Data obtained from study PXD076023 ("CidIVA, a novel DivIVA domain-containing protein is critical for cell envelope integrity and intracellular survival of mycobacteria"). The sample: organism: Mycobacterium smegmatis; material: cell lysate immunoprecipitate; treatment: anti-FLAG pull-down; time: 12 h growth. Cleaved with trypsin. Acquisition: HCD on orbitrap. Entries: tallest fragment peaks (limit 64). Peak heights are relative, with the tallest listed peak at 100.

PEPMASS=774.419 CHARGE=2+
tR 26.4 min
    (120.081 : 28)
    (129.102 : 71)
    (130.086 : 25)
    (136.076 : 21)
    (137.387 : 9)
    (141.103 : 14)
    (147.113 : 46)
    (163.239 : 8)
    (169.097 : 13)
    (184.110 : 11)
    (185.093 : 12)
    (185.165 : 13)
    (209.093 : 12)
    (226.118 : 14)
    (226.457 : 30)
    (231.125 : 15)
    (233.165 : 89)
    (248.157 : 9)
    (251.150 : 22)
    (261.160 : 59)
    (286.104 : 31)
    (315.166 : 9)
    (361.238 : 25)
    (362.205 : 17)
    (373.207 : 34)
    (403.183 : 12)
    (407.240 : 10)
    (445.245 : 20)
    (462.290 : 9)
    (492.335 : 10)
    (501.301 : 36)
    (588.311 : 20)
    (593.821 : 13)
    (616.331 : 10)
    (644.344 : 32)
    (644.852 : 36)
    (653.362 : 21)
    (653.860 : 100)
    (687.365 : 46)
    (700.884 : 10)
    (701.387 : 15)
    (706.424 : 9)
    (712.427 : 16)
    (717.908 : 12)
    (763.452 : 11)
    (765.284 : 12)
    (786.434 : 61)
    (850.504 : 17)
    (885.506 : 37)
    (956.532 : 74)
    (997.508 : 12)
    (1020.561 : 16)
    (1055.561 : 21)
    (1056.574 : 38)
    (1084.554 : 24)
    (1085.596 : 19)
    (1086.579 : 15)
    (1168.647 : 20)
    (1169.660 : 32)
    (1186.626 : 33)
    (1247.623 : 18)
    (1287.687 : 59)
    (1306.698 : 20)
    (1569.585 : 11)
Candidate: FLTTEAVVADKPEK
Confidence: 0.99
PTMs: none | Chemical formula: C70H114N16O23 | Backbone bonds with an ion: 12 of 13 | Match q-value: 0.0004 | Residues the ladder does not order: P12-E13
Explained peaks:
m/z 147.113: y1
m/z 373.207: y3
m/z 501.301: y4
m/z 616.331: y5
m/z 687.365: y6
m/z 786.434: y7
m/z 885.506: y8
m/z 956.532: y9
m/z 1085.596: y10
m/z 1186.626: y11
m/z 593.821: y11(2+)
m/z 1287.687: y12
m/z 644.344: y12(2+)
m/z 700.884: y13(2+)
m/z 261.160: b2
m/z 362.205: b3
m/z 588.311: b11(2+)
m/z 129.102: y1-H2O
m/z 130.086: y1-NH3
m/z 445.245: b4-H2O
m/z 233.165: a2
m/z 315.166: int. ADK
m/z 403.183: int. TTEA
m/z 120.081: imm(F)
m/z 644.852: y12(2+)+i
m/z 701.387: y13(2+)+i